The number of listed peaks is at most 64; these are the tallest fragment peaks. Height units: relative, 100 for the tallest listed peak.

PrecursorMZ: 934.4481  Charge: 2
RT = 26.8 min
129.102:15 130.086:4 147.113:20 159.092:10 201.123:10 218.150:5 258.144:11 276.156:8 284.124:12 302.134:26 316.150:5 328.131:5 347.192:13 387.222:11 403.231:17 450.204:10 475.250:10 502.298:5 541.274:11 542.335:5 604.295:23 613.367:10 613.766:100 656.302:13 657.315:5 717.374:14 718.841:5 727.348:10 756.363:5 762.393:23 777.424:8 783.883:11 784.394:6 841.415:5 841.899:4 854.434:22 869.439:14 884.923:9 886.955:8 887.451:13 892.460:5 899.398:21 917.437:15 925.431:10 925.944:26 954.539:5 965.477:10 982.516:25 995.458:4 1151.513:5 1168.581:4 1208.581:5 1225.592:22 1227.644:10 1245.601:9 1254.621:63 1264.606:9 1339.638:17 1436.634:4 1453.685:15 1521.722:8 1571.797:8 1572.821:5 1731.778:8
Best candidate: VSDINNGWQHLEQAEK - 0.99
Elemental formula: C80H122N24O28
Calculated mass: 1866.8860 Da
Explained intensity: 44%
Precursor neutral mass: 1866.882 Da
Fragment ions:
* 129.102 = y(1)-H2O
* 130.086 = y(1)-NH3
* 147.113 = y(1)
* 159.092 = imm(W)
* 258.144 = y(2)-H2O
* 276.156 = y(2)
* 284.124 = b(3)-H2O
* 302.134 = b(3)
* 316.150 = int SDI
* 347.192 = y(3)
* 475.250 = y(4)
* 604.295 = y(5)
* 717.374 = y(6)
* 718.841 = y(12)-NH3(2+)
* 727.348 = y(12)(2+)
* 783.883 = y(13)(2+)
* 841.415 = y(14)(2+)
* 854.434 = y(7)
* 884.923 = y(15)(2+)
* 925.431 = p-H2O(2+)
* 925.944 = p-NH3(2+)
* 965.477 = y(8)-NH3
* 1151.513 = b(10)
* 1168.581 = y(9)
* 1208.581 = y(10)-NH3
* 1225.592 = y(10)
* 1264.606 = b(11)
* 1339.638 = y(11)
* 1436.634 = y(12)-NH3
* 1453.685 = y(12)
* 1521.722 = b(13)

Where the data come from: Species of origin: Homo sapiens. Sample details: run type: fraction series; strain: MHCC97H; material: cells; health: hepatocellular carcinoma; method: Q Exactive, data-dependent LC-MS/MS; fraction: fraction 1. Peptides were fragmented with HCD.